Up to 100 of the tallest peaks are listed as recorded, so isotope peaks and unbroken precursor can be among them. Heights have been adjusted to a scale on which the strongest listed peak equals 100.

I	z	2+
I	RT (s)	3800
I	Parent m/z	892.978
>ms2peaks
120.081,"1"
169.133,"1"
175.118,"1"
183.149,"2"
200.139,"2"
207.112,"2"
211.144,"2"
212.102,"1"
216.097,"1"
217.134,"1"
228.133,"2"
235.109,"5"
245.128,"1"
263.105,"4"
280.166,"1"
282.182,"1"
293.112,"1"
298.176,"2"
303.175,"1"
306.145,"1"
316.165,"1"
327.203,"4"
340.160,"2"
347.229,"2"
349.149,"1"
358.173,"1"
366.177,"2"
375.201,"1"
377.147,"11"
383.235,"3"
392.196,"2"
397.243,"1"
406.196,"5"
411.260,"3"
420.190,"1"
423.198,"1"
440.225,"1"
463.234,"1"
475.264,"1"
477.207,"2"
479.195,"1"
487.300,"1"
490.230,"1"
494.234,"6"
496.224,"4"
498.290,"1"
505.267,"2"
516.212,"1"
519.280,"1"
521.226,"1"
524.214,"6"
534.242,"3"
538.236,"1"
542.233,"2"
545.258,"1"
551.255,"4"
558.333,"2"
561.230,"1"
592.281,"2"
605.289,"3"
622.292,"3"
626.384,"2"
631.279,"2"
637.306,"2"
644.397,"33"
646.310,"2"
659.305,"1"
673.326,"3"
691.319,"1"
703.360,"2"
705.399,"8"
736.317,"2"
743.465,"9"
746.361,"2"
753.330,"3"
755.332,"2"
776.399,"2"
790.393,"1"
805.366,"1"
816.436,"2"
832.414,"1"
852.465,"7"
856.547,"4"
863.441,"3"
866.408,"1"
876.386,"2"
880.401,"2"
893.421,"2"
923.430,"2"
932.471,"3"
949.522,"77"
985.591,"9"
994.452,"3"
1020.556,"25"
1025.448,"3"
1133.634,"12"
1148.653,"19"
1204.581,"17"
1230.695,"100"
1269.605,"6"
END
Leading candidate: M[+31.9898]VNFLYEIVPTVLSK
Confidence: 0.85
Alternative assignments: something else (confidence 0.15)
Formula: C83H133N17O24S
Calculated mass: 1783.9430 Da
Matched intensity: 26%
Bond coverage: 9 of 14
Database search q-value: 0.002
Protein match: Citrate synthase (PPAR00522_LOCUS15355, A0A6U0X887)
Protein positions: 377-391
Measured neutral mass: 1783.941 Da
Residues whose order the peaks leave open: M1-V2, P10-V12, L13-K15
Assigned peaks: [(120.08, "F immonium"), (235.11, "a2"), (263.11, "b2"), (280.17, "int(VPT-H2O)"), (298.18, "int(VPT)"), (347.23, "y3"), (349.15, "a3"), (375.20, "int(NFL)"), (377.15, "b3"), (397.24, "int(VPTV)"), (406.20, "int(LYE)"), (411.26, "int(IVPT)"), (496.22, "a4"), (498.29, "int(PTVLS)"), (505.27, "int(YEIV)"), (519.28, "int(LYEI)"), (524.21, "b4"), (626.38, "y6-H2O"), (637.31, "b5"), (644.40, "y6"), (743.47, "y7"), (856.55, "y8"), (985.59, "y9"), (1148.65, "y10")]

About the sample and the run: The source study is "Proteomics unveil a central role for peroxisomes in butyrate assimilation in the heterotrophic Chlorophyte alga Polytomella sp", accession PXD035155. The sample comes from Polytomella sp. SAG 198.80. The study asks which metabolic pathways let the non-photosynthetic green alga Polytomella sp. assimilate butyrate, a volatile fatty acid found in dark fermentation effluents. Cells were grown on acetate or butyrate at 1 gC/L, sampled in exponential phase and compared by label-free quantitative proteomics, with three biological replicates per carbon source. Experimental condition: strain: SAG 198.80; material: cells; medium: HBP medium with butyrate (1 gC/L); time: exponential growth phase. Cleaved with trypsin. Instrument used: Q Exactive HF.